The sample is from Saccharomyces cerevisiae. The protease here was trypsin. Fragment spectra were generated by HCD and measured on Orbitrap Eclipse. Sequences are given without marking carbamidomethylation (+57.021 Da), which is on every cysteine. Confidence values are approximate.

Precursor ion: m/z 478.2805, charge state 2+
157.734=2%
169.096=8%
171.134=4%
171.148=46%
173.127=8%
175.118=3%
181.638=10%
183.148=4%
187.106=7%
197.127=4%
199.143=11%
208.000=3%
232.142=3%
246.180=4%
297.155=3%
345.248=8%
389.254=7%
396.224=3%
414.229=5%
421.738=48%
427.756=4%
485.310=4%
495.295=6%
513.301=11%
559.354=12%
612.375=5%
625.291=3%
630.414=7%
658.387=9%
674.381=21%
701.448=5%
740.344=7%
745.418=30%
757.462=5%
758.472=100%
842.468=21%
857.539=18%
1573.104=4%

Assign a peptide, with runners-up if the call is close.
- IPADGIITR (99%)

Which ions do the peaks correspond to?
m/z 175.118: y1
m/z 183.148: a2
m/z 421.738: y8++
m/z 485.310: y4-NH3
m/z 559.354: y5
m/z 674.381: y6
m/z 745.418: y7
m/z 842.468: y8